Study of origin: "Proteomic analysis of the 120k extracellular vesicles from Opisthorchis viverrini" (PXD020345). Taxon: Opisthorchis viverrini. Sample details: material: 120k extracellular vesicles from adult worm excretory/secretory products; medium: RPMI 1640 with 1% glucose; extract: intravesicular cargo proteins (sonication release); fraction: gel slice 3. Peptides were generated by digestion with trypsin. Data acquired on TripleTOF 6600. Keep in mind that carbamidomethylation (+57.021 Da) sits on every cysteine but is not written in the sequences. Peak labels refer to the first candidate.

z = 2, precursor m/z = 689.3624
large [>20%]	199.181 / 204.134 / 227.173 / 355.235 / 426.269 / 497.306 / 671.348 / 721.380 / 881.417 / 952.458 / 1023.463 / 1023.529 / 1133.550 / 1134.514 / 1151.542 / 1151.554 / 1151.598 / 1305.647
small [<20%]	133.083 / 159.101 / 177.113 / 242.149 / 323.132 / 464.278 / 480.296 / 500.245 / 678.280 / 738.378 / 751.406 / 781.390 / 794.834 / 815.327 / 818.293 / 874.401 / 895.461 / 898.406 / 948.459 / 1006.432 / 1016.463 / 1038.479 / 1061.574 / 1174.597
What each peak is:
- y2, 204.134
- y4, 464.278
- y6, 721.380
- y7, 881.417
- y8, 952.458
- y9, 1023.463
- y10, 1151.554
- b2, 227.173
- b3, 355.235
- b4, 426.269
- b5, 497.306
- b10, 1174.597
- y9-NH3, 1006.432
- y10-H2O, 1133.550
- y10-NH3, 1134.514
- b5-NH3, 480.296
- a2, 199.181
- internal LQ, 242.149
Proposed peptide: LLQAACEQFLGK (confidence 0.99)
Modifications: only the fixed ones
Calculated monoisotopic mass: 1376.7122 Da
Backbone bonds with an ion: 7 of 11
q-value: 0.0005
Species: Opisthorchis viverrini
Neutral mass: 1376.710 Da
Residues whose order the peaks leave open: E7-Q8, F9-L10, G11-K12